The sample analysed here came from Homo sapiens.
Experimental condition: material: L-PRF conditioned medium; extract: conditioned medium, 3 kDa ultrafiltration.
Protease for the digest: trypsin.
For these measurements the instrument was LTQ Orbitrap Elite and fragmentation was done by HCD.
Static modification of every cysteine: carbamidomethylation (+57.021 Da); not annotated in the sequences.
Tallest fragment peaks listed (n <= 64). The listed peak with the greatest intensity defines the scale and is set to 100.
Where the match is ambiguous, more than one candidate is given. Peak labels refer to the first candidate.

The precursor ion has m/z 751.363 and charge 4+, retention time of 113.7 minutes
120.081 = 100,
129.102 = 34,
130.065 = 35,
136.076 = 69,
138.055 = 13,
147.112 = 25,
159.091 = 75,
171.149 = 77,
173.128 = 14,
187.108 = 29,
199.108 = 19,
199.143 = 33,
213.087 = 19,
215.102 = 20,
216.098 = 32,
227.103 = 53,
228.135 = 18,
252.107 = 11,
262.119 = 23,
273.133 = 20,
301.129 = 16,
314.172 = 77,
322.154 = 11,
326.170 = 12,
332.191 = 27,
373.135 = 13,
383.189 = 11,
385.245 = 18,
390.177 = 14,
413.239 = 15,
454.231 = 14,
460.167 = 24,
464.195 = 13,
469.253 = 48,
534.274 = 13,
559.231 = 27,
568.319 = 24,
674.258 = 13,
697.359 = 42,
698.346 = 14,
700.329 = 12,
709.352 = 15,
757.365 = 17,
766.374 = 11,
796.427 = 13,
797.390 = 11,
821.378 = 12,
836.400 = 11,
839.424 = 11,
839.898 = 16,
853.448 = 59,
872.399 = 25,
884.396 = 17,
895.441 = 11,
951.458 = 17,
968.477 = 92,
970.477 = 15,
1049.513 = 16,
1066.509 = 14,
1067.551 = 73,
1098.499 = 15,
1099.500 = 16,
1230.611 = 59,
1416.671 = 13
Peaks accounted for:
y1: 147.112
y3: 332.191
y4: 469.253
y5: 568.319
y6: 697.359
y7: 796.427
y8: 853.448
y9: 968.477
y10: 1067.551
y10++: 534.274
y11: 1230.611
y12: 1416.671
b2: 199.143
b3: 314.172
b4: 413.239
b7: 757.365
b8: 872.399
b10: 1098.499
y1-H2O: 129.102
y12-NH3++: 700.329
b9-H2O: 951.458
a2: 171.149
a4: 385.245
int. VS: 187.108
int. PE-CO: 199.108
int. DP: 213.087
int. VD: 215.102
int. SQ: 216.098
int. PE: 227.103
int. VQ: 228.135
int. HN: 252.107
int. FN: 262.119
int. NW-CO: 273.133
int. NW: 301.129
int. PEV: 326.170
int. QED: 373.135
int. QFN: 390.177
int. PEVQ: 454.231
int. SQED: 460.167
int. NWY: 464.195
imm(F): 120.081
imm(Y): 136.076
imm(W): 159.091
b10 isotope: 1099.500
Peptide matches: {"VVDVSQEDPEVQFNWYVDGVEVHNAK": 0.99}
Monoisotopic mass: 3001.4094 Da
Matched intensity: 83%
Bond coverage: 17 of 25
Protein match: Immunoglobulin heavy constant gamma 4 (IGHG4, P01861)
Residues: 143-168
Precursor neutral mass: 3001.423 Da
Cleavage: one end was not made by the enzyme
Order taken from the database: S5-E7, P9-E10, V11-N14, N24-A25